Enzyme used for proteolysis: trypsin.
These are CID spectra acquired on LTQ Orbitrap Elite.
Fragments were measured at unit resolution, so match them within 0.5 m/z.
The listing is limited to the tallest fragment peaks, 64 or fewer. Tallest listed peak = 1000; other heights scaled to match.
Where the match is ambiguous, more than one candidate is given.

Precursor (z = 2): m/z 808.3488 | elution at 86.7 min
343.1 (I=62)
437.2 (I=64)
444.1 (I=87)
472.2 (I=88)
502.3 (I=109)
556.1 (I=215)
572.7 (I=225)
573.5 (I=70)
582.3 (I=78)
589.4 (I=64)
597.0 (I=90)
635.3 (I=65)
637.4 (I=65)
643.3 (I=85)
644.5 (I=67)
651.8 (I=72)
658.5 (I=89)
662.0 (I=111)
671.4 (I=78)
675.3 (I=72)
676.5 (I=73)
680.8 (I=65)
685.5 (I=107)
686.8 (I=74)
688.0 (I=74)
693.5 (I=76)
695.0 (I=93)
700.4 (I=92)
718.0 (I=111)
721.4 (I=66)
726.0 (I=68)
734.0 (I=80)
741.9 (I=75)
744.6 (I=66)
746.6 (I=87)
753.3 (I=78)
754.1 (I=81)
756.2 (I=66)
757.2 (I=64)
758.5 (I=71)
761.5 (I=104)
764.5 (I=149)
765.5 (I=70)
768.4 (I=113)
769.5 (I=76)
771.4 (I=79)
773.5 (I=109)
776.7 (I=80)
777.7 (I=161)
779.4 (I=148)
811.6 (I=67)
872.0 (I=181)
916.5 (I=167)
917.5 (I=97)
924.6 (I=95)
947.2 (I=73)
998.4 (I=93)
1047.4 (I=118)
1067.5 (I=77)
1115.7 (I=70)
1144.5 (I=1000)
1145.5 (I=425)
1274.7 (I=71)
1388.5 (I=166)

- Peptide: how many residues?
  Peptide length = 13 residues.

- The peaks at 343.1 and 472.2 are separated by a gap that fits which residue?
  The spacing comes out at 129.1. That corresponds to glutamate (E), residue mass 129.0.

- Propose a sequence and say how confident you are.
  - INDEPMMNDSFFR	firm

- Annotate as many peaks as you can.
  [(343.1, "b3"), (472.2, "b4"), (556.1, "y4"), (572.7, "y9(2+)"), (637.4, "y10(2+)"), (671.4, "y5"), (695.0, "y11(2+)"), (700.4, "b6"), (768.4, "y6-NH3"), (916.5, "y7"), (917.5, "y7 M+1"), (1047.4, "y8"), (1144.5, "y9"), (1145.5, "y9 M+1"), (1388.5, "y11")]

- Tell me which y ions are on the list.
  y4, y5, y7, y8, y9, y10 and y11.

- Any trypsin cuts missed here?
  Zero.

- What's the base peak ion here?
  The ion y9 gives the peak at m/z 1144.5; it corresponds to the last 9 residues (PMMNDSFFR), charge 1+.